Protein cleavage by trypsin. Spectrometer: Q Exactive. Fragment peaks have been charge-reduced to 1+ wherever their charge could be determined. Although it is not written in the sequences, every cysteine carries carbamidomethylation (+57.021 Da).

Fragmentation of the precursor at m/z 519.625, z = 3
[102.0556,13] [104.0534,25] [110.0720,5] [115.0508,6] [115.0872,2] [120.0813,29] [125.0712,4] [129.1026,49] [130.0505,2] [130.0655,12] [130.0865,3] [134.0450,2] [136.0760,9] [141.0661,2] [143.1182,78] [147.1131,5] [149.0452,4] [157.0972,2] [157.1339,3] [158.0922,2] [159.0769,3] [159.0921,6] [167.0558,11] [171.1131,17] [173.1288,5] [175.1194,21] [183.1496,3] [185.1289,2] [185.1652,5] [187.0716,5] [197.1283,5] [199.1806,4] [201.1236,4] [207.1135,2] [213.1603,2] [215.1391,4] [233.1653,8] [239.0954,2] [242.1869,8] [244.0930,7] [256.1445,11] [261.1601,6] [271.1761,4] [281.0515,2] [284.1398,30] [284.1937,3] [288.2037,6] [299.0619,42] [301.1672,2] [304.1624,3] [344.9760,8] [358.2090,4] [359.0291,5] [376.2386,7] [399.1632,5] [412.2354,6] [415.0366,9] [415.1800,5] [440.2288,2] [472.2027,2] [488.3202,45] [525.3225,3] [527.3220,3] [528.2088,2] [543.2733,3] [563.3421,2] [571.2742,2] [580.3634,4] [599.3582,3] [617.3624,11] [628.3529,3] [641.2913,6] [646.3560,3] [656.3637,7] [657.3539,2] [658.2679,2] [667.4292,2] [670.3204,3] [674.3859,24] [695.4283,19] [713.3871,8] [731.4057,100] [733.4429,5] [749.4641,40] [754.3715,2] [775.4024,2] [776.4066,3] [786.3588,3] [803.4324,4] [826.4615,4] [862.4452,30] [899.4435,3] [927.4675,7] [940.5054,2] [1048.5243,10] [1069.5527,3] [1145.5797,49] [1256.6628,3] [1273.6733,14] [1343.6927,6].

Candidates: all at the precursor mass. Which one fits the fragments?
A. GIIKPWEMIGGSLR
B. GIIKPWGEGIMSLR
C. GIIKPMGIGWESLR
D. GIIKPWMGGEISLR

Final answer: D, GIIKPWMGGEISLR. Matched ions (b and y): 9 for A, 9 for B, 7 for C and 16 for D.

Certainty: 0.99
Marked peaks: immonium E 102.0556, immonium M 104.0534, internal GG 115.0508, a2 143.1182, y1-NH3 158.0922, internal GE-CO 159.0769, immonium W 159.0921, b2 171.1131, internal IS-CO 173.1288, y1 175.1194, internal GE 187.0716, internal IS 201.1236, internal IK 242.1869, internal GGE 244.0930, internal PW-CO 256.1445, y2-NH3 271.1761, internal PW 284.1398, b3 284.1937, y2 288.2037, y3-NH3 358.2090, internal KPW 412.2354, internal PWM 415.1800, internal PWMG 472.2027, y4 488.3202, internal IKPW 525.3225, internal KPWM 543.2733, y5-H2O 599.3582, y5 617.3624, y6-NH3 657.3539, internal PWMGGE 658.2679, a6 667.4292, y6 674.3859, b6 695.4283, y7 731.4057, b7 826.4615, y8 862.4452, b9 940.5054, y9 1048.5243, b10 1069.5527, y10 1145.5797, y11 1273.6733